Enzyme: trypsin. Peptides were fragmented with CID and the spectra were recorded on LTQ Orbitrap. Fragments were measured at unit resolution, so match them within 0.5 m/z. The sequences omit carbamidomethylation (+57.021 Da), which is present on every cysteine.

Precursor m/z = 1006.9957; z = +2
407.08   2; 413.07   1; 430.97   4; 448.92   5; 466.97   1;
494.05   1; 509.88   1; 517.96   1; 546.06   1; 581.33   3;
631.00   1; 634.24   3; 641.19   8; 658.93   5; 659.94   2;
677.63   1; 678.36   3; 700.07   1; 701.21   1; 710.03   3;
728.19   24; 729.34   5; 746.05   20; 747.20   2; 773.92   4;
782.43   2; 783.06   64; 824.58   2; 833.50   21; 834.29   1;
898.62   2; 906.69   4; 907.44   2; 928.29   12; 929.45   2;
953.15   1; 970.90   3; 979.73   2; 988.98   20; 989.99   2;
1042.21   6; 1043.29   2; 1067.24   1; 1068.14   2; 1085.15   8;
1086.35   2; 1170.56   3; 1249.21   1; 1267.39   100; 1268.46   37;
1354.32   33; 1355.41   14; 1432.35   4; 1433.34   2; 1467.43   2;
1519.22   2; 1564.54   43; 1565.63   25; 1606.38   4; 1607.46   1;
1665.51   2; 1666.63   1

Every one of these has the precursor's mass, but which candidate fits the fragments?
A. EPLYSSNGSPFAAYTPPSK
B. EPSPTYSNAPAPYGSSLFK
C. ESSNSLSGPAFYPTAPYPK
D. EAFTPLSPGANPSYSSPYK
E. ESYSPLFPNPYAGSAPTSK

Candidate D: EAFTPLSPGANPSYSSPYK. Tally of matched b and y ions: 2 for A, 7 for B, 3 for C, 24 for D and 5 for E.

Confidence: 99%
Labelled peaks: 928.29 = y8; 1042.21 = y9; 1267.39 = y12; 634.24 = y12^2+; 1354.32 = y13; 1564.54 = y15; 783.06 = y15^2+; 833.50 = y16^2+; 906.69 = y17^2+; 448.92 = b4; 658.93 = b6; 746.05 = b7; 1085.15 = b11; 1432.35 = b14; 1519.22 = b15; 1606.38 = b16; 430.97 = b4-18; 641.19 = b6-18; 728.19 = b7-18; 659.94 = b6 isotope; 729.34 = b7-18 isotope; 747.20 = b7 isotope; 929.45 = y8 isotope; 1043.29 = y9 isotope; 1086.35 = b11 isotope; 1268.46 = y12 isotope; 1355.41 = y13 isotope; 1433.34 = b14 isotope; 1565.63 = y15 isotope; 1607.46 = b16 isotope